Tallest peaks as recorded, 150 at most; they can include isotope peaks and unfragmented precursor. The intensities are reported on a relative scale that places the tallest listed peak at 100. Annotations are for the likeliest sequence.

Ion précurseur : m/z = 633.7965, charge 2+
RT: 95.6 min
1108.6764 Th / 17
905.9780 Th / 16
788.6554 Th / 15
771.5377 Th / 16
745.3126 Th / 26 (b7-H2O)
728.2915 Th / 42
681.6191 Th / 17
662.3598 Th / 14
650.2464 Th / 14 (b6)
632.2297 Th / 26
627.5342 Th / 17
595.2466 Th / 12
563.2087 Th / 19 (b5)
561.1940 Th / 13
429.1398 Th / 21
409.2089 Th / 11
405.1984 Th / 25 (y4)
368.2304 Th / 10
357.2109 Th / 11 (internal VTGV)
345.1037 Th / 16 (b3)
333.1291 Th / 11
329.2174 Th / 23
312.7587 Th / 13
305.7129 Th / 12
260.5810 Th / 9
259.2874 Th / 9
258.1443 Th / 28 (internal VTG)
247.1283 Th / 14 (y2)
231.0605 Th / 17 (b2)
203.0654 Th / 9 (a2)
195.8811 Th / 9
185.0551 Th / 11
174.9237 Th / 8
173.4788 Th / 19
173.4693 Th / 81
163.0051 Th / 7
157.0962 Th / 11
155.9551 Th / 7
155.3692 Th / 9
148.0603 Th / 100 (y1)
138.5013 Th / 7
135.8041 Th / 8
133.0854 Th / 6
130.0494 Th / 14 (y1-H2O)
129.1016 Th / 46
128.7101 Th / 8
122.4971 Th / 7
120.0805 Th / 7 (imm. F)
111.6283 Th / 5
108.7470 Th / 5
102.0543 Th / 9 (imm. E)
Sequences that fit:
1. DDNFASIVTGVE: 99%
Elemental formula: C54H83N13O22
Precursor error: +0.7 ppm
Bonds covered: 7 of 11
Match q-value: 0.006

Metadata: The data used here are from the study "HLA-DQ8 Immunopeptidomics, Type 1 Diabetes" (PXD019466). The biological material was derived from Homo sapiens. The peptides were analyzed without enzymatic digestion. Source instrument: Orbitrap Fusion.